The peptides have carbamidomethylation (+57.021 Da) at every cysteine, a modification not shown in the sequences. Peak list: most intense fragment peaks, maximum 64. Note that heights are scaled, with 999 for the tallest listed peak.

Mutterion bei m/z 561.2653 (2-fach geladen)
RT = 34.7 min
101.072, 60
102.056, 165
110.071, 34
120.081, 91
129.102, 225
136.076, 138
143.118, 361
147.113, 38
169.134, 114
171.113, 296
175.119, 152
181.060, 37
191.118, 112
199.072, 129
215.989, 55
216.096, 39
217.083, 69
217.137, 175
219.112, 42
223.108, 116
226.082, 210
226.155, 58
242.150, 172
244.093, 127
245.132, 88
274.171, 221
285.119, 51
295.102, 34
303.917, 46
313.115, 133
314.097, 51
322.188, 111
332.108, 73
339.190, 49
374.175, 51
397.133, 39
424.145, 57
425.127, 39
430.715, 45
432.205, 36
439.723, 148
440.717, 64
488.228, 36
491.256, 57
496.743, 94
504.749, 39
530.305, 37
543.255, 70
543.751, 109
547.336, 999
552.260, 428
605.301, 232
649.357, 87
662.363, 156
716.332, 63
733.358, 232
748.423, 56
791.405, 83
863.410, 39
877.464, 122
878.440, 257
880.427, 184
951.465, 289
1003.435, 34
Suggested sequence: ENSEDPKFR
How sure: secure
Modified residues: none | Calculated monoisotopic mass: 1120.5149 Da | Mass error: +1.0 ppm | Backbone bonds with an ion: 7 of 8 | Protein: Vinculin (Vcl, Q64727) | Location: 772-780 | Organism: Mus musculus | Neutral mass: 1120.516 Da | Termini: one end was not made by the enzyme | Order not shown by the fragments: P6-K7
Peak identities: a1 at 102.056, immonium F at 120.081, y1 at 175.119, internal SE-H2O at 199.072, a2 at 216.096, internal SE at 217.083, b2-H2O at 226.082, internal PK at 226.155, b2 at 244.093, y4 2+ at 274.171, b3-H2O at 313.115, b3-NH3 at 314.097, y2 at 322.188, internal SED at 332.108, y7-H2O 2+ at 430.715, y7 2+ at 439.723, y8-NH3 2+ at 488.228, y8 2+ at 496.743, y4-NH3 at 530.305, y4 at 547.336, precursor-H2O 2+ at 552.260, y5 at 662.363, y6 at 791.405, y7 at 878.440

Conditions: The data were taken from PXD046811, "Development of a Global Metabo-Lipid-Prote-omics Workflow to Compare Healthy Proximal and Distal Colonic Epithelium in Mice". Sample from Mus musculus. enzyme=trypsin. MS instrument: Q Exactive HF-X | fragmentation: HCD.